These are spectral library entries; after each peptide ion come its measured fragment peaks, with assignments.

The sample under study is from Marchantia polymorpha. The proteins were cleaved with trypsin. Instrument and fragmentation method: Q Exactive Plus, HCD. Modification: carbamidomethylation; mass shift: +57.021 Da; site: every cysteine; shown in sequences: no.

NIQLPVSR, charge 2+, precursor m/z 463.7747
101.071 | 110 "Q immonium"
102.055 | 12
110.071 | 18
112.087 | 15 "R-NH3 immonium"
118.570 | 11
120.081 | 62
129.066 | 11
129.102 | 43
131.118 | 13
136.075 | 32
141.102 | 68
143.118 | 16
147.112 | 28
155.118 | 107
157.133 | 15
158.092 | 12 "y1-NH3"
159.112 | 11
169.133 | 24 "PV-CO internal"
173.128 | 25
175.118 | 90 "y1"
183.112 | 133
185.128 | 11
197.128 | 40 "PV internal"
200.139 | 1000 "a2"
200.158 | 16
201.124 | 13
202.118 | 15
211.107 | 15 "b2-NH3"
214.154 | 55 "IQ-CO internal"
215.140 | 11
224.138 | 19
225.123 | 15
228.134 | 196 "b2"
229.639 | 89 "y4++"
242.149 | 97 "IQ internal"
244.165 | 13
245.123 | 20 "y2-NH3"
245.161 | 36
252.134 | 22
262.150 | 30 "y2"
272.170 | 13
280.110 | 57
284.160 | 11 "PVS internal"
308.105 | 17
322.138 | 33
322.173 | 13
338.181 | 13 "b3-H2O"
339.163 | 38 "b3-NH3"
341.204 | 54 "y6-H2O++"
343.207 | 13 "y3-H2O"
348.630 | 11
355.199 | 10
356.192 | 163 "b3"
359.027 | 29
360.028 | 46
361.024 | 33
361.219 | 17 "y3"
365.216 | 20
383.225 | 14
411.743 | 28
421.192 | 11
430.089 | 28
440.260 | 23 "y4-H2O"
441.243 | 77 "y4-NH3"
458.271 | 618 "y4"
469.273 | 15 "b4"
506.269 | 51
535.281 | 22
553.347 | 13 "y5-H2O"
554.328 | 16 "y5-NH3"
571.263 | 18
571.354 | 377 "y5"
619.353 | 53
648.370 | 11 "b6-NH3"
681.402 | 74 "y6-H2O"
682.388 | 155 "y6-NH3"
684.296 | 11
699.412 | 870 "y6"
822.480 | 250
Match probability: 99%